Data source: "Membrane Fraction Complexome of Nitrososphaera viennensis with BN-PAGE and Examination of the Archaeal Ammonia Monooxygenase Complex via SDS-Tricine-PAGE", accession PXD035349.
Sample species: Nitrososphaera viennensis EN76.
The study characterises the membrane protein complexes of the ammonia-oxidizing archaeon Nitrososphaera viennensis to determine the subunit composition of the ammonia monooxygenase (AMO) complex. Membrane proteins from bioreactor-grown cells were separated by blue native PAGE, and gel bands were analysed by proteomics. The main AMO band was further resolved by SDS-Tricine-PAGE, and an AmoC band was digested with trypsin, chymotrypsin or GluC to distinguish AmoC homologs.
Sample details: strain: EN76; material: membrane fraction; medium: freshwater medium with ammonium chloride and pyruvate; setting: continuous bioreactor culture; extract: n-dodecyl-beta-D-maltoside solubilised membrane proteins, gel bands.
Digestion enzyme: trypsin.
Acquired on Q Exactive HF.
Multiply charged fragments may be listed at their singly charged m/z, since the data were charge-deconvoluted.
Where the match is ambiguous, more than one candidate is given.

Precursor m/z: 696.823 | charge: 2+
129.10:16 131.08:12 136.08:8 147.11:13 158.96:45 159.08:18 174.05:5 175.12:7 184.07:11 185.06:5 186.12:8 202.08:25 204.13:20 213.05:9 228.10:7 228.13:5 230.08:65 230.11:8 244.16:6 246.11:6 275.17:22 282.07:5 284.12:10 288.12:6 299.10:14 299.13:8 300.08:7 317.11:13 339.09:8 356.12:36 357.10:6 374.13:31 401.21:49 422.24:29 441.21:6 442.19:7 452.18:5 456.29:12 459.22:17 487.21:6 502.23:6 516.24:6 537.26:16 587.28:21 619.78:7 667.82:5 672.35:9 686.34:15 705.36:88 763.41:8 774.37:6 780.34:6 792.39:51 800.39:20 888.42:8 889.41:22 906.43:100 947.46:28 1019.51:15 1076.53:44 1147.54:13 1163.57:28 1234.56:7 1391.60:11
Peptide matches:
1) NDSGINSPADFAGK - secure
Chemical formula: C58H89N17O23 | Cleavages seen: 11 of 13 | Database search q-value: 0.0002 | Protein match: ABC uptake transporter, substrate-binding protein (NVIE_024150, A0A060HND3) | Position in protein: 145-158 | Organism: Nitrososphaera viennensis | Observed mass: 1391.631 Da
Fragment matches: 147.11 y1, 204.13 y2, 275.17 y3, 422.24 y4, 537.26 y5, 705.36 y7, 792.39 y8, 906.43 y9, 1019.51 y10, 1076.53 y11, 1163.57 y12, 230.08 b2, 317.11 b3, 374.13 b4, 487.21 b5, 129.10 y1-H2O, 186.12 y2-H2O, 774.37 y8-H2O, 888.42 y9-H2O, 889.41 y9-NH3, 213.05 b2-NH3, 299.10 b3-H2O, 300.08 b3-NH3, 356.12 b4-H2O, 357.10 b4-NH3, 202.08 a2, 459.22 a5, 228.13 internal IN, 284.12 internal PAD, 299.13 internal NSP, 502.23 internal PADFA